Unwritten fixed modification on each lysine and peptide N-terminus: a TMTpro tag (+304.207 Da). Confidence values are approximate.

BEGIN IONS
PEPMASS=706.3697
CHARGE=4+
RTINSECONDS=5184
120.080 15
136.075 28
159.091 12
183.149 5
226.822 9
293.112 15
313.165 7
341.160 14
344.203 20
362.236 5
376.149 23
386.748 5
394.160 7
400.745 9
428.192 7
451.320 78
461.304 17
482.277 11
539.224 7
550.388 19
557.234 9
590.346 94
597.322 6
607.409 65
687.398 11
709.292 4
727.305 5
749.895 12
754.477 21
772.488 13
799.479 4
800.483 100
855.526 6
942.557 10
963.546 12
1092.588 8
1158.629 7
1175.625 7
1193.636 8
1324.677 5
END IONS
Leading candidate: GVEPIYETMPGWSESTFGVK - very strong, 99%
PTMs: only the fixed ones
Formula: C117[13C]14H198N24[15N]4O38S
Precursor mass error: +0.1 ppm
Intensity explained: 87%
Cleavages seen: 16 of 19
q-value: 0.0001
Neutral mass: 2821.450 Da
Ions assigned: 800.48 b5+ | 590.35 b3+ | 451.32 y1+ | 607.41 y3+ | 136.08 immonium Y | 376.15 internal YET-H2O | 754.48 y4+ | 550.39 y2+ | 461.30 b2+ | 120.08 immonium F | 293.11 internal YE | 341.16 internal PGW | 772.49 a5+ | 749.90 y11++ | 159.09 immonium W | 963.55 b6+ | 687.40 b4+ | 942.56 y6+ | 557.23 internal PGWSE | 1193.64 b8+ | 1092.59 b7+ | 1175.63 b8-H2O+ | 428.19 internal PGWS | 394.16 internal YET | 1158.63 y8+ | 855.53 y5+ | 1324.68 b9+ | 362.24 b1+

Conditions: Enzyme used for proteolysis: trypsin. Tandem mass spectra were obtained on Orbitrap Fusion Lumos.